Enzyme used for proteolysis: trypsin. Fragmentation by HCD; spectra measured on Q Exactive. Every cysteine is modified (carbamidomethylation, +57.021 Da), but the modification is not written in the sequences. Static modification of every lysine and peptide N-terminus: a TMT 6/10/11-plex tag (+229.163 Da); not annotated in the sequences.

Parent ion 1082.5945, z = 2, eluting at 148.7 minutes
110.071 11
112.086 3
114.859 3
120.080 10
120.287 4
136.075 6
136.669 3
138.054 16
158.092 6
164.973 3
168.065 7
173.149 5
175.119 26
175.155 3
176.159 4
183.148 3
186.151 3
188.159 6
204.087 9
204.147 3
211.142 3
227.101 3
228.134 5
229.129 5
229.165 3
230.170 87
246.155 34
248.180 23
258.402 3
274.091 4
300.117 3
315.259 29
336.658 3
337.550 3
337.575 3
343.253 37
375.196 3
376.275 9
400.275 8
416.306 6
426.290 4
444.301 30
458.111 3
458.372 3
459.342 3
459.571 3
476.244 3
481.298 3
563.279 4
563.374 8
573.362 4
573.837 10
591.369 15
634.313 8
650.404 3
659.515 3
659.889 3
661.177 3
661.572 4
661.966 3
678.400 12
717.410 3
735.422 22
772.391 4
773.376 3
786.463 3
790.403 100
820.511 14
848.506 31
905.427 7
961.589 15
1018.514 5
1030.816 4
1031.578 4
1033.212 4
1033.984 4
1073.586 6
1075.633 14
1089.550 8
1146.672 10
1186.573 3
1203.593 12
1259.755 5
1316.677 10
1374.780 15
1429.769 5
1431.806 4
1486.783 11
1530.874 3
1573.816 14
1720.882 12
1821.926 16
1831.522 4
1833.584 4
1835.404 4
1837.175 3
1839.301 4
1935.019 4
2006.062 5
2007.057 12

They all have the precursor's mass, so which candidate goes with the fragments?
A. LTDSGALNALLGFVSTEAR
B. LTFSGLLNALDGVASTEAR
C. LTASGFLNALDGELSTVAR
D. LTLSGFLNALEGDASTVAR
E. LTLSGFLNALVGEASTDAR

Choice B, LTFSGLLNALDGVASTEAR. Matched b and y fragment ions: 9 for A, 30 for B, 6 for C, 16 for D and 16 for E.

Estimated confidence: 0.99
Fragment assignments: y8 = 790.403, whole tag = 230.170, b1 = 343.253, y2 = 246.155, b6 = 848.506, b2 = 444.301, a1 = 315.259, y1 = 175.119, b5 = 735.422, y18 = 1821.926, b7 = 961.589, b11 = 1374.780, b3 = 591.369, b8 = 1075.633, y16 = 1573.816, a6 = 820.511, y17 = 1720.882, y12 = 1203.593, b4 = 678.400, y15 = 1486.783, y13 = 1316.677, b9 = 1146.672, imm F = 120.080, a3 = 563.374, y11 = 1089.550, y6 = 634.313, y9 = 905.427, y1-NH3 = 158.092, a2 = 416.306, parent-H2O++ = 1073.586, y10 = 1018.514, y14 = 1429.769, b10 = 1259.755, internal LN = 228.134, y2-NH3 = 229.129, b12 = 1431.806, y8-H2O = 772.391, y5 = 563.279, b3-H2O = 573.362, b2-H2O = 426.290, a4 = 650.404, y12-NH3 = 1186.573, y4 = 476.244, y3 = 375.196, b13 = 1530.874, imm R-NH3 = 112.086, y8-NH3 = 773.376, b5-H2O = 717.410